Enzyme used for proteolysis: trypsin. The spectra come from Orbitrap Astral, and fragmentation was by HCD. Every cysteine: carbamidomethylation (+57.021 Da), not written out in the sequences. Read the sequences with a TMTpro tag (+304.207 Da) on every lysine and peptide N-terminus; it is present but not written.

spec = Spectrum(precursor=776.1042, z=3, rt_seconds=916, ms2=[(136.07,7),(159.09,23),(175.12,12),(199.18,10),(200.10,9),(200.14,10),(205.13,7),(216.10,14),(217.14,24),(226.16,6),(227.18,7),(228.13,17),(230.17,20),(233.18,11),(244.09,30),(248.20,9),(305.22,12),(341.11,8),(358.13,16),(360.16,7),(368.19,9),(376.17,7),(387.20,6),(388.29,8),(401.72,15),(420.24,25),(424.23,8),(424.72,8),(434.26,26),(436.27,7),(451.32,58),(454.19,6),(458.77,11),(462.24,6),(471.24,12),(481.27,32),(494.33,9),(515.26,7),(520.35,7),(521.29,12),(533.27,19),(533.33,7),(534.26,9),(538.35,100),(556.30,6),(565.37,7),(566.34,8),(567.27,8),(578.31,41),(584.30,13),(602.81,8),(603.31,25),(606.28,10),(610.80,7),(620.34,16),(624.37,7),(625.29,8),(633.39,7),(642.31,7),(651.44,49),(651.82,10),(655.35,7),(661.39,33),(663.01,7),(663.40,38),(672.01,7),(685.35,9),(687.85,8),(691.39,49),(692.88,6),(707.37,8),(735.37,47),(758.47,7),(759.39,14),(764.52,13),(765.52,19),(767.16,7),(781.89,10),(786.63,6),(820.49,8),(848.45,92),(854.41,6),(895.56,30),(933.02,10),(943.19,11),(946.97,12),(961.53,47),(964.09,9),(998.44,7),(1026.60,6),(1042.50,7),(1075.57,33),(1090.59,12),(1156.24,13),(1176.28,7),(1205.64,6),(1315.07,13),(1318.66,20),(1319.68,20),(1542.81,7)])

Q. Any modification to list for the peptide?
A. No reportable modification.

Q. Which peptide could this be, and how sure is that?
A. EWDLLNENIMLLSK (confidence 0.99)

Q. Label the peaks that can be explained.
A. 538.35 [y2]; 848.45 [b4]; 451.32 [y1]; 651.44 [y3]; 961.53 [b5]; 735.37 [b3]; 1075.57 [b6]; 895.56 [y5]; 434.26 [b1]; 159.09 [immonium W]; 1318.66 [b8]; 620.34 [b2]; 358.13 [internal NEN]; 764.52 [y4]; 707.37 [a3]; 226.16 [y1^2]

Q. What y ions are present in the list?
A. y1, y2, y3, y4 and y5.

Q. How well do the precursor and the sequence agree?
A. The calculated value is m/z 776.1039, and the resulting error is +0.4 ppm.